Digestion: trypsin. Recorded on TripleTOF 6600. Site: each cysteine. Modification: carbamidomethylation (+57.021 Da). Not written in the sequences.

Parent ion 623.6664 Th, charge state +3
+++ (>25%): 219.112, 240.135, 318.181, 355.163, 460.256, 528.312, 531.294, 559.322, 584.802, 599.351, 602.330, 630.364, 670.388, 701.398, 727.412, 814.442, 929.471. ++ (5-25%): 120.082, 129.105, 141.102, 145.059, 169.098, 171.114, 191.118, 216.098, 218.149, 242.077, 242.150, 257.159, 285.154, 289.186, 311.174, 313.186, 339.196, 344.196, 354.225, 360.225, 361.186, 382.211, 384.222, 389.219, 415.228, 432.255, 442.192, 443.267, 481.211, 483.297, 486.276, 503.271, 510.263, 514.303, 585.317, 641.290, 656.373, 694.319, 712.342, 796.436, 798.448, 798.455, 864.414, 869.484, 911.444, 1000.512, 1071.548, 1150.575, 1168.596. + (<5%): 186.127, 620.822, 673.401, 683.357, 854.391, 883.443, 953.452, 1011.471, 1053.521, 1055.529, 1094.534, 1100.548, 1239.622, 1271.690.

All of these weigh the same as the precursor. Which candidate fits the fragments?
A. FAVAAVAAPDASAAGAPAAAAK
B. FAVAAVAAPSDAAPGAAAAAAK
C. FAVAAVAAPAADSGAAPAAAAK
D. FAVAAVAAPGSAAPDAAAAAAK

C: FAVAAVAAPAADSGAAPAAAAK. The number of matched b and y ions is 19 for A, 18 for B, 23 for C and 15 for D.

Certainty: very high
Peaks accounted for:
  120.08 Imm-F
  141.10 AP-CO internal
  145.06 SG internal
  169.10 AP internal
  171.11 AV internal
  191.12 a2
  216.10 SGA internal
  218.15 y2
  219.11 b2
  240.14 AAP internal
  242.15 AVA internal
  285.15 AAAA internal
  289.19 y3
  313.19 AVAA internal
  318.18 b3
  355.16 PAAD internal
  360.23 y4
  382.21 PAAAA internal
  389.22 b4
  442.19 PAADS internal
  460.26 b5
  528.31 y6
  559.32 b6
  584.80 y14^2
  599.35 y7
  630.36 b7
  670.39 y8
  673.40 a8
  701.40 b8
  727.41 y9
  796.44 y10-H2O
  798.45 b9
  814.44 y10
  869.48 b10
  911.44 y11-H2O
  929.47 y11
  1000.51 y12
  1053.52 y13-H2O
  1071.55 y13
  1150.58 y14-H2O
  1168.60 y14
  1239.62 y15